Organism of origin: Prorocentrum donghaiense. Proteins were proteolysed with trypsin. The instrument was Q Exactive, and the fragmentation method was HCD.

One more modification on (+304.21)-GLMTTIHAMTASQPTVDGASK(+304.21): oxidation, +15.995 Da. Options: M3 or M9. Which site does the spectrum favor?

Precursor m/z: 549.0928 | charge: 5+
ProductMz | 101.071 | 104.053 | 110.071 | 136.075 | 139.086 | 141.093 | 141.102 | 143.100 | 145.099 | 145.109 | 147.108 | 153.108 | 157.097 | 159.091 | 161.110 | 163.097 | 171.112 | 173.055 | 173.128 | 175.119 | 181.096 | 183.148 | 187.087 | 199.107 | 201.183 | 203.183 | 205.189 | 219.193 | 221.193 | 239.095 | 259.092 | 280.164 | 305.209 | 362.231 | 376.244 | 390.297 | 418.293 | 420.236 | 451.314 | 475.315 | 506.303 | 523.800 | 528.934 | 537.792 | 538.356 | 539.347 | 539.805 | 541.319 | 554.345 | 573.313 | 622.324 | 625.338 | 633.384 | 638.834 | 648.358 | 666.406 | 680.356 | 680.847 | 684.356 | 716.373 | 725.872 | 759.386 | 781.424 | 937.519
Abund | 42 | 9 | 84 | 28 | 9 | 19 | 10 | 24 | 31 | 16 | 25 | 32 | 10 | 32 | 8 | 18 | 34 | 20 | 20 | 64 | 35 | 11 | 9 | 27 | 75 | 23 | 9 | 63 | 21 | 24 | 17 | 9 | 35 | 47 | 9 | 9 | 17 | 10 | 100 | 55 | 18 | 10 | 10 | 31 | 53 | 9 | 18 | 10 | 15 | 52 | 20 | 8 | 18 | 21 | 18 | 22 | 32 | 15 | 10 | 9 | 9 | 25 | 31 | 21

With the modification on M3 there is a fit to b7^2 at 537.792, b8^2 at 573.313 and b6 at 937.519; with it on M9 there is not. Modified at M3: (+304.21)-GLM(+15.99)TTIHAMTASQPTVDGASK(+304.21).

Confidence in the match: high, 99%
Interpreted peaks: {"Q immonium": 101.07, "M immonium": 104.05, "H immonium": 110.07, "cleaved tag": 305.21, "b1": 362.23, "y1": 451.31, "b2": 475.32, "b7^2": 537.79, "y2": 538.36, "y8^2": 539.81, "b8^2": 573.31, "b9^2": 638.83, "y4": 666.41, "b10-H2O^2": 680.36, "b12-H2O^2": 759.39, "y5": 781.42, "b6": 937.52}